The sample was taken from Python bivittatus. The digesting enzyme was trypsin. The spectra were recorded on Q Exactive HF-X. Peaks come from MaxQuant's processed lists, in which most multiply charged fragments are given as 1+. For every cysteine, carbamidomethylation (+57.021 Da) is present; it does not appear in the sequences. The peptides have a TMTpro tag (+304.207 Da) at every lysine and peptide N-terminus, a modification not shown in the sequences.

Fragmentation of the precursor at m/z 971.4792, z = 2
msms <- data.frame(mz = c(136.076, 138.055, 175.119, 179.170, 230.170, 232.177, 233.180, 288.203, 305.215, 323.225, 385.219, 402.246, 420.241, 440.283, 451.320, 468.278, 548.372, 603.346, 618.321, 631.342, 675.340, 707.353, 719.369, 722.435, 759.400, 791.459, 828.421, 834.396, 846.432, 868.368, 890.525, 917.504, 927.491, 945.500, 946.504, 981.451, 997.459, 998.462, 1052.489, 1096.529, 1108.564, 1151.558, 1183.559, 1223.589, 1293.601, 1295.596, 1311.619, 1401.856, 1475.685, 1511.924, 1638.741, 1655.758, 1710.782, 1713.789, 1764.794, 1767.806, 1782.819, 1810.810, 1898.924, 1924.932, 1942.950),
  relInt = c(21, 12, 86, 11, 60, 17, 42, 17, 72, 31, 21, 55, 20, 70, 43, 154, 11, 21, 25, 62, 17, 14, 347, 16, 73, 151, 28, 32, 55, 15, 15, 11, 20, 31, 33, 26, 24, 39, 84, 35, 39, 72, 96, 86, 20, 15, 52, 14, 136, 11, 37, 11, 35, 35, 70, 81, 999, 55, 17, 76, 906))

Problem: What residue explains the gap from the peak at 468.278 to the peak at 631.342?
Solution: Spacing 163.064 -> tyrosine (Y), residue mass 163.063.

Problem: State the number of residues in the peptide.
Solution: Peptide length = 13 residues.

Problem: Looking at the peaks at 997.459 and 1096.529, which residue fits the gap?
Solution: Gap: 99.070 | Match: valine (V) | Residue mass: 99.068

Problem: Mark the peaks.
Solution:
y(1)	175.119
y(2)	288.203
y(3)	402.246
y(5)	618.321
y(6)	719.369
y(7)	834.396
y(8)	997.459
y(9)	1096.529
y(10)	1183.559
y(11)	1311.619
b(1)	468.278
b(2)	631.342
b(3)	759.400
b(4)	846.432
b(5)	945.500
b(6)	1108.564
b(7)	1223.589
y(3)-NH3	385.219
y(11)-H2O	1293.601
b(4)-H2O	828.421
b(5)-H2O	927.491
a(1)	440.283
a(2)	603.346
a(5)	917.504
Y immonium	136.076
cleaved tag	305.215
b(5) isotope	946.504

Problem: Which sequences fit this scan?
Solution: YYQSVYDTSENIR
Estimated confidence: firm, 99%

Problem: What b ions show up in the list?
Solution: b1, b2, b3, b4, b5, b6 and b7.

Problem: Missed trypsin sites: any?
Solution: It has none.

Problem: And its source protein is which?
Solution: Nicastrin (NCSTN, A0A9F2WH18), residues 456 to 468.

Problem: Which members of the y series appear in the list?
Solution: y1, y2, y3, y5, y6, y7, y8, y9, y10 and y11.